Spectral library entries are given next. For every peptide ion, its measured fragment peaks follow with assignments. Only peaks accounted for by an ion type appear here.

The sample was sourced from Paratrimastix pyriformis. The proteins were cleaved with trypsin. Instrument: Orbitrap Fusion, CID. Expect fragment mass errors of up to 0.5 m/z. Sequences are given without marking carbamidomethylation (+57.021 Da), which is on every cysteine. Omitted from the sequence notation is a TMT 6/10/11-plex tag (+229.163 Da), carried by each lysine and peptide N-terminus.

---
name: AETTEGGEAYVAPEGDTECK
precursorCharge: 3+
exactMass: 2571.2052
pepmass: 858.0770
mz: [669.53, 582.90, 619.86, 1164.67, 1165.58, 538.47, 705.30, 618.41, 1408.69, 1409.69, 1235.71, 1075.57, 938.47, 840.61, 1076.56, 1337.79, 536.26, 1236.60, 1238.67, 849.36, 1338.64, 1004.73, 761.62, 1239.81, 881.35, 766.36, 954.56]
intensity: [100, 63, 58, 56, 43, 41, 40, 24, 22, 21, 17, 17, 14, 12, 12, 12, 11, 10, 9, 9, 8, 7, 7, 6, 4, 3, 3]
assignment: ["b11^2+", "y8^2+", "b10^2+", "y8", "y8 isotope", "b9^2+", "b12^2+", "y9^2+", "b12", "b12 isotope", "y9", "b9", "y6", "y13-18^2+", "b9 isotope", "b11", "y2", "y9 isotope", "b10", "y13^2+", "b11 isotope", "b8", "b5", "b10 isotope", "y5", "y4", "b17^2+"]
Reliability: 0.99

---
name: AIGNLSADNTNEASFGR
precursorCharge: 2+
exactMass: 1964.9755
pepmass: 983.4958
mz: [971.65, 995.40, 1268.66, 1552.79, 698.20, 974.36, 585.29, 1181.58, 1429.78, 1665.79, 537.27, 301.33, 414.35, 1381.80, 670.44, 1085.48, 1110.45, 996.32, 1186.55, 1269.74, 856.49, 1495.84, 1666.90, 1500.63, 780.54, 1093.39, 471.27, 1300.80, 466.30, 838.36, 881.48, 1587.91, 1483.78, 1251.62]
intensity: [100, 97, 64, 54, 43, 36, 32, 28, 26, 26, 25, 20, 19, 18, 17, 15, 14, 13, 11, 11, 11, 10, 10, 9, 8, 8, 7, 7, 7, 7, 6, 6, 6, 6]
assignment: ["b8", "y9", "y12", "y15", "b5", "prec-18^2+", "b4", "y11", "b12", "y16", "y5", "b1", "b2", "y13", "a5", "b9", "y10", "y9 isotope", "b10", "y12 isotope", "b7", "y14", "y16 isotope", "b13", "y7", "y10-17", "b3", "b11", "y4", "b7-18", "y8", "b14", "b13-17", "y12-17"]
Reliability: 0.99

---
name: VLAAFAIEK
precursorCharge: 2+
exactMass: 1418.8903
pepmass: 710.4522
mz: [584.37, 836.53, 701.58, 689.32, 1091.84, 907.60, 978.65, 513.37, 802.54, 376.31, 731.37, 329.24, 442.29, 618.33, 505.25, 915.56, 1044.66, 301.25, 585.32, 485.37, 619.37, 703.43]
intensity: [100, 93, 86, 84, 81, 77, 76, 72, 59, 59, 57, 53, 52, 49, 45, 34, 27, 22, 20, 11, 10, 9]
assignment: ["b4", "y5", "prec-18^2+", "y4", "y8", "y6", "y7", "b3", "b6", "y1", "b5", "b1", "b2", "y3", "y2", "b7", "b8", "a1", "b4 isotope", "a3", "y3 isotope", "a5"]
Reliability: 0.99

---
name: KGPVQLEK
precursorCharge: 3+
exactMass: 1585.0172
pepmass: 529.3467
mz: [484.81, 523.56, 420.84, 606.01, 505.25, 618.30, 376.29, 746.34, 541.26, 322.67, 294.27, 587.27, 840.68, 506.29, 619.35, 942.50, 845.45]
intensity: [100, 52, 43, 35, 34, 33, 25, 20, 13, 13, 7, 6, 6, 5, 4, 4, 4]
assignment: ["b5^2+", "prec-18^3+", "b4^2+", "b7^2+", "y2", "y3", "y1", "y4", "b6^2+", "b2^2+", "b1^2+", "b1", "b4", "y2 isotope", "y3 isotope", "y6", "y5"]
Reliability: 0.99

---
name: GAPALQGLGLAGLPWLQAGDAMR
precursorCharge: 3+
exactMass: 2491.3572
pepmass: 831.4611
mz: [618.54, 1144.61, 590.09, 498.02, 674.84, 554.56, 572.92, 603.32, 1314.62, 1348.84, 412.69, 972.92, 748.26, 767.30, 620.26, 1178.85, 861.31, 639.37, 994.49, 749.23, 1385.76, 768.25, 1235.90, 1257.76, 549.12, 693.25, 1386.73, 1159.62]
intensity: [100, 57, 41, 37, 33, 32, 27, 22, 10, 9, 9, 9, 8, 6, 6, 4, 4, 4, 3, 3, 3, 3, 3, 3, 3, 3, 2, 2]
assignment: ["b12^2+", "y10", "b11^2+", "b9^2+", "b13^2+", "b10^2+", "y10^2+", "y6-17", "y12", "b13", "b7^2+", "b18^2+", "y7", "b6", "y6", "b11", "y8", "b5", "b9", "y7 isotope", "y13", "b6 isotope", "b12", "y11", "y5", "y13^2+", "y13 isotope", "b22^2+"]
Reliability: 0.99

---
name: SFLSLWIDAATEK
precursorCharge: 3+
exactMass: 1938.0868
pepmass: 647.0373
mz: [773.72, 376.32, 632.13, 667.60, 505.23, 606.46, 717.86, 629.35, 482.41, 641.08, 539.03, 506.15, 782.48, 677.28, 596.25, 963.53, 377.35, 638.29, 607.45, 489.01, 678.19, 577.25]
intensity: [100, 79, 69, 63, 50, 46, 39, 26, 24, 21, 19, 15, 14, 13, 12, 12, 10, 7, 7, 7, 6, 4]
assignment: ["b12-18^2+", "y1", "b9^2+", "b10^2+", "y2", "y3", "b11^2+", "y9-18^2+", "b6^2+", "prec-18^3+", "b7^2+", "y2 isotope", "b12^2+", "y4", "b8^2+", "b6", "y1 isotope", "y9^2+", "y3 isotope", "y7^2+", "y4 isotope", "b3"]
Reliability: 0.99